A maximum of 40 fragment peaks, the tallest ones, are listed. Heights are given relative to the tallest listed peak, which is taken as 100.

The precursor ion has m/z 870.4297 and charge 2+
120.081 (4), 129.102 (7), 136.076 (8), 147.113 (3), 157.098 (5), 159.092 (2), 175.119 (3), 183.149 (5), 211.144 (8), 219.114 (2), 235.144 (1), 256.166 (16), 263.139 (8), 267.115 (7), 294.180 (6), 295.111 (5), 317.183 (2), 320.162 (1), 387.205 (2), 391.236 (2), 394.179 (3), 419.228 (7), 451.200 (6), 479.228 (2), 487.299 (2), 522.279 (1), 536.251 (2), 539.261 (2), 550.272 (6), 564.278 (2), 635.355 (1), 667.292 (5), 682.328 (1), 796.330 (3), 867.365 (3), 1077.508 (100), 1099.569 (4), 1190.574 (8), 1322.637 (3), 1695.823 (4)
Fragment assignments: y(1) (147.113) | y(4) (479.228) | y(5) (536.251) | y(6) (667.292) | y(7) (796.330) | y(8) (867.365) | y(10) (1077.508) | y(10)^2 (539.261) | y(11) (1190.574) | b(2) (157.098) | b(3) (256.166) | b(4) (419.228) | b(5) (550.272) | a(2) (129.102) | a(4) (391.236) | a(5) (522.279) | internal IP-CO (183.149) | internal IP (211.144) | internal VY-CO (235.144) | internal VY (263.139) | internal YM-CO (267.115) | internal YM (295.111) | internal VYM (394.179) | immonium Y (136.076)
Peptide: GVVYMIPLAEMGSNMK
Confidence: very high, 99%
Explained intensity: 83% | Backbone bonds with an ion: 11 of 15 | From protein: ER membrane protein complex subunit 1 (Tb04.5E12.1170, Q57ZY7) | Protein positions: 373-388 | Protein's organism: Trypanosoma brucei | Order not fixed by the main ion series: G1-V2, P7-L8, S13-M15

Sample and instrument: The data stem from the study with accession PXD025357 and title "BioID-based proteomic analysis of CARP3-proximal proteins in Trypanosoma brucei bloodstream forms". The sample was taken from Trypanosoma brucei. enzyme=trypsin. MS used: Q Exactive. Multiply charged fragments may be listed at their singly charged m/z, since the data were charge-deconvoluted.